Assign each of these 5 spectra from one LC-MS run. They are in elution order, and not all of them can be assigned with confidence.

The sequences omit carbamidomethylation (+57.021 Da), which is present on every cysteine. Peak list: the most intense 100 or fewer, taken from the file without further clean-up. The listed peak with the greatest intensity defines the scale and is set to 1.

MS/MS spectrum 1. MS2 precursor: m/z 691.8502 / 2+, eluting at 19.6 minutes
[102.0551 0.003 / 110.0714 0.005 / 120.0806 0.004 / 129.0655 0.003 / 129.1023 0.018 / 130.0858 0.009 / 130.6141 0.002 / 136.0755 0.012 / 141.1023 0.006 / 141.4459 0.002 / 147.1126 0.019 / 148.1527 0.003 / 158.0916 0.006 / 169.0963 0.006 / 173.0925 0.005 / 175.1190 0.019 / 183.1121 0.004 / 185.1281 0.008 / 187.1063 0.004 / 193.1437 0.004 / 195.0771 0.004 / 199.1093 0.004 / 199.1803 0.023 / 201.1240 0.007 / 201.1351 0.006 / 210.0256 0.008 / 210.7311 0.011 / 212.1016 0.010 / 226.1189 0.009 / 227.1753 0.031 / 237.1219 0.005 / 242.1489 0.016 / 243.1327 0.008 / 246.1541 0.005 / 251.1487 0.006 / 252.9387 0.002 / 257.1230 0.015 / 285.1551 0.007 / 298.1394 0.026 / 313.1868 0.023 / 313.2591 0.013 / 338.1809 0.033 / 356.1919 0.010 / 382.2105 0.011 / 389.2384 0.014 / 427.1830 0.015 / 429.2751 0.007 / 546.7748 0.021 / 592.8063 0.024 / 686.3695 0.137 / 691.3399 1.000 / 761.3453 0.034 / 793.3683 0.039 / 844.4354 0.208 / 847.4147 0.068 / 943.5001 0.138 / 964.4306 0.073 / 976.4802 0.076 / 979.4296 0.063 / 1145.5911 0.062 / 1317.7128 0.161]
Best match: no peptide assigned

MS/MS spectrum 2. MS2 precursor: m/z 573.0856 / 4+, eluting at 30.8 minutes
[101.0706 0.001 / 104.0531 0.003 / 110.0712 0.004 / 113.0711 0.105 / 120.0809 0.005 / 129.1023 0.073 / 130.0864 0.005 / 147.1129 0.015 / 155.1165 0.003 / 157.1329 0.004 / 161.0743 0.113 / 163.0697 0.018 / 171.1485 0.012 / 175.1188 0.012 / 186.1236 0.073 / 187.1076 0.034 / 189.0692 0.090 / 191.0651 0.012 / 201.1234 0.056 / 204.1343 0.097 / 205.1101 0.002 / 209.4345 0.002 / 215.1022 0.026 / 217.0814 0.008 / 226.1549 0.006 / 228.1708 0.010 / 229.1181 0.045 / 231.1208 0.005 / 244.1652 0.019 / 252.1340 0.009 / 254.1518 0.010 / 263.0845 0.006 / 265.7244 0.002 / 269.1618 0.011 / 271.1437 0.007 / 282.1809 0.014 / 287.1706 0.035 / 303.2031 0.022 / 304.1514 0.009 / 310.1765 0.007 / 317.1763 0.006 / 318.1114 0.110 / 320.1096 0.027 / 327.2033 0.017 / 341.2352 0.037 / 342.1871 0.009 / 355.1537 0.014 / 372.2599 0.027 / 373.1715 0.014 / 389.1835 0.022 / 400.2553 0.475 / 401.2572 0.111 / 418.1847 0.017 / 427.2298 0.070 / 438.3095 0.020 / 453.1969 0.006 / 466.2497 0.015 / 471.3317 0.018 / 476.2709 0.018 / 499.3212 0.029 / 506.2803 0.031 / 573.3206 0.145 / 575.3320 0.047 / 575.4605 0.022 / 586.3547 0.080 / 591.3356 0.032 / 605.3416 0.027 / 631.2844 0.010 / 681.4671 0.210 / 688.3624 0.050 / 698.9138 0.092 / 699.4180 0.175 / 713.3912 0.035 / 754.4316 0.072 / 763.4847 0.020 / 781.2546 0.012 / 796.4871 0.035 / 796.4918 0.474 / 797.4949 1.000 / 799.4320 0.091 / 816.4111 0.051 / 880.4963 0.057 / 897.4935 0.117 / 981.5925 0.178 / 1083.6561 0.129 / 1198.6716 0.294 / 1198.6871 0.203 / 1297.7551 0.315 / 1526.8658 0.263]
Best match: VNIPEAIKAPATAGSSTPIVKPK (prob. 85%); or something else (prob. 15%)
Modifications: none | Formula: C103H177N27O31 | Protein: Inner membrane ALBINO3-like protein 2, chloroplastic (ALB3.2, Q8LKI3)
Assignments:
129.1023  y1-H2O
130.0864  y1-NH3
147.1129  y1
186.1236  a2
226.1549  y2-H2O
244.1652  y2
310.1765  b3-NH3
327.2033  b3
341.2352  y6^2+
372.2599  y3
471.3317  y4
681.4671  y6
Apparently also in the isolation window: GMEVVDTGKPLSVPVGK [z=3] - b2 189.0692, y2 204.1343, y3 303.2031, b3 318.1114, y4 400.2553, y5 499.3212, y6 586.3547, y8 796.4918

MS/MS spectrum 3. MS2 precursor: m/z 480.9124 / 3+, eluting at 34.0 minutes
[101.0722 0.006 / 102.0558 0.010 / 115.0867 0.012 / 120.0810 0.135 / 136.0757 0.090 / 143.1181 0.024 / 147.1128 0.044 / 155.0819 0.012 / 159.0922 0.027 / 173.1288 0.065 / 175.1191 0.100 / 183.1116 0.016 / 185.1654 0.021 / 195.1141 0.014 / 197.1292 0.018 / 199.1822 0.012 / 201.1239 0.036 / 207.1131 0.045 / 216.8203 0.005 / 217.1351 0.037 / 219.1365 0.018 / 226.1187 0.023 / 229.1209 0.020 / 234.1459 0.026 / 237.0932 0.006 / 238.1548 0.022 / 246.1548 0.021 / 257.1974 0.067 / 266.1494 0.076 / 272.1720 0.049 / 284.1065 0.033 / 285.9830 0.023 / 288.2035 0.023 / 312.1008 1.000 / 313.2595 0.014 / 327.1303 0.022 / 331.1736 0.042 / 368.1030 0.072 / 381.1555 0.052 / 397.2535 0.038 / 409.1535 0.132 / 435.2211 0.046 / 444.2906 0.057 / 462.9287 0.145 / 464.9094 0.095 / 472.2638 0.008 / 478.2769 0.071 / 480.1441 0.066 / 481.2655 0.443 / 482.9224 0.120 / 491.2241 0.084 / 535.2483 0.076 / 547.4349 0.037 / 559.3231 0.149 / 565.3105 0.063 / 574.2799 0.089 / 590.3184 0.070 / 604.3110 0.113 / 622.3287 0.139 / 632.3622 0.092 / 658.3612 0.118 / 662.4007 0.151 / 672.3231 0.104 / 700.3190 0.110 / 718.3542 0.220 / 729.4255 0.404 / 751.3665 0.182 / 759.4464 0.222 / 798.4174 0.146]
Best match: no reliable match

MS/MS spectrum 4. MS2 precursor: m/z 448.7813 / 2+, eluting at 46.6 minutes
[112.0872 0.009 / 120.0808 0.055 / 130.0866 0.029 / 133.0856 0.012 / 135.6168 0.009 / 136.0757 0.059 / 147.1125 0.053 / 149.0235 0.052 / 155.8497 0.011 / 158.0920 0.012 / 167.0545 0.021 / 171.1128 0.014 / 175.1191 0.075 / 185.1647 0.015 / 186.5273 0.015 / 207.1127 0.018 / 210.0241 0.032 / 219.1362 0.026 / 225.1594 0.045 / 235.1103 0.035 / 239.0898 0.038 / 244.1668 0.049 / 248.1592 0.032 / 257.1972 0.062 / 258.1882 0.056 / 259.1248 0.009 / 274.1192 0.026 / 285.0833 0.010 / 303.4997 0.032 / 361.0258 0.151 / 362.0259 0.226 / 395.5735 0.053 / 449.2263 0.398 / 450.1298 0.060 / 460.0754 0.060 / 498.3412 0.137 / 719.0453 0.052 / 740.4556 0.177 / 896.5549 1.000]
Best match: none found

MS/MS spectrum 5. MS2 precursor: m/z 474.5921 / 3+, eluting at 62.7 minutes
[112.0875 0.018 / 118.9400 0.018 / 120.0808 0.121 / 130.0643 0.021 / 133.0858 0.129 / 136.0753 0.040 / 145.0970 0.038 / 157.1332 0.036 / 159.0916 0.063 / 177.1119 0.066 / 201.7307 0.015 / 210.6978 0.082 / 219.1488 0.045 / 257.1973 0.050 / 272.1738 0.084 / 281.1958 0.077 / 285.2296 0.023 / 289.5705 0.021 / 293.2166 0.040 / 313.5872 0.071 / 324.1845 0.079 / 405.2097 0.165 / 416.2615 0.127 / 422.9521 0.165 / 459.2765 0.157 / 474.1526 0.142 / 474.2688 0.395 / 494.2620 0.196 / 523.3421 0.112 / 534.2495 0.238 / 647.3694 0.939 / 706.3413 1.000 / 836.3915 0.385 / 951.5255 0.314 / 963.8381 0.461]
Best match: unidentified

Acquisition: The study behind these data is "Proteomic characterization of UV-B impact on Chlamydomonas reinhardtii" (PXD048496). The sample was obtained from Chlamydomonas reinhardtii. Recorded for this sample: material: cells, membrane-enriched pellet; treatment: UV-B; time: 16 h; medium: High Salt Medium. Peptides were produced with trypsin as the protease. The measurements were made on Q Exactive HF.